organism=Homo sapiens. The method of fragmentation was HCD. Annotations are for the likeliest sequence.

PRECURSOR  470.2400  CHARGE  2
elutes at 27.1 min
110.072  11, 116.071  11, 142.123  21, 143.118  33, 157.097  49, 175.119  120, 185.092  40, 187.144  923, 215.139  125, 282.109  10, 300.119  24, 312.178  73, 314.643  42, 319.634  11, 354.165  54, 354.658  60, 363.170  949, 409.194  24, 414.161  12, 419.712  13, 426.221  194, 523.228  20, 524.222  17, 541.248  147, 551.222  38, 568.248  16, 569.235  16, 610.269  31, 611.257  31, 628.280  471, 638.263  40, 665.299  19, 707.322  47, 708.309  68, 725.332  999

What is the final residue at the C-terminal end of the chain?
That is arginine (R).

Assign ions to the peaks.
175.12 -> y1, 312.18 -> y2, 426.22 -> y3, 541.25 -> y4, 628.28 -> y5, 314.64 -> y5^2, 725.33 -> y6, 363.17 -> y6^2, 419.71 -> y7^2, 215.14 -> b2, 409.19 -> y3-NH3, 524.22 -> y4-NH3, 610.27 -> y5-H2O, 707.32 -> y6-H2O, 708.31 -> y6-NH3, 354.17 -> y6-H2O^2, 354.66 -> y6-NH3^2, 187.14 -> a2, 157.10 -> int(PS-CO), 185.09 -> int(PS), 282.11 -> int(PSD-H2O), 300.12 -> int(PSD), 414.16 -> int(PSDN), 551.22 -> int(PSDNH), 110.07 -> immonium H

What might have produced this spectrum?
  TLPSDNHR - fairly high, 90%